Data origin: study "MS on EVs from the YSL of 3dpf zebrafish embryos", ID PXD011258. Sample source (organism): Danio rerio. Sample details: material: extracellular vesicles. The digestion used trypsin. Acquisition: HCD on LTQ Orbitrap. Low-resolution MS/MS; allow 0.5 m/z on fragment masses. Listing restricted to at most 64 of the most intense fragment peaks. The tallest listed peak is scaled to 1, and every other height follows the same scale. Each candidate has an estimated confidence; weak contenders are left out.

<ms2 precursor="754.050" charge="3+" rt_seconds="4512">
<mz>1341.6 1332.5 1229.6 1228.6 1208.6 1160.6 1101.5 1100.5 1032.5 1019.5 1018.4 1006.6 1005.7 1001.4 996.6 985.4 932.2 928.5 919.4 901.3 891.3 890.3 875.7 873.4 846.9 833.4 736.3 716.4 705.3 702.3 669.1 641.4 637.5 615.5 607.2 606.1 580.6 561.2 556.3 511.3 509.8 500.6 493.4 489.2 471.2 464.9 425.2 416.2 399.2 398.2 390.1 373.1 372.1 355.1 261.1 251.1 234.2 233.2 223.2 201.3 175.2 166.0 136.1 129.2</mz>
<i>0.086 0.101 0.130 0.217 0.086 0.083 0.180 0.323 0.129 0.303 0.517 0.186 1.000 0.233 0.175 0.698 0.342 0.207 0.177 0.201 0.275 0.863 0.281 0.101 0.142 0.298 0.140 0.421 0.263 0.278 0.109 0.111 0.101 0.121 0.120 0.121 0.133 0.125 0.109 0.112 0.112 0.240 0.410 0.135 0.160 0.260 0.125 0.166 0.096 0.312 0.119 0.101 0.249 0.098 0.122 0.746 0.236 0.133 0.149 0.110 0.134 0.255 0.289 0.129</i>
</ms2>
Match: IHFLGTSYLQDGPEGNDIRK
P(correct): 99%
Mods: none | Chemical formula: C100H154N28O32 | Calculated mass: 2259.1284 Da | Share of listed intensity explained: 51% | Bonds covered: 12 of 19 | From protein: AMP deaminase (ampd1, Q6P3G5) | Location: 669-688 | Observed mass: 2259.128 Da | Order not fixed by the main ion series: T6-Y8, P13-E14, G15-D17, I18-K20
Annotation: 416.2 y3; 702.3 y6; 928.5 y8; 464.9 y8^2; 985.4 y9; 493.4 y9^2; 1100.5 y10; 1228.6 y11; 1341.6 y12; 846.9 y15^2; 875.7 y16^2; 932.2 y17^2; 1005.7 y18^2; 716.4 y19^3; 251.1 b2; 398.2 b3; 511.3 b4; 919.4 b8; 1032.5 b9; 1160.6 b10; 1332.5 b12; 996.6 y18-18^2; 233.2 b2-18; 136.1 Y immonium; 1101.5 y10 isotope; 1229.6 y11 isotope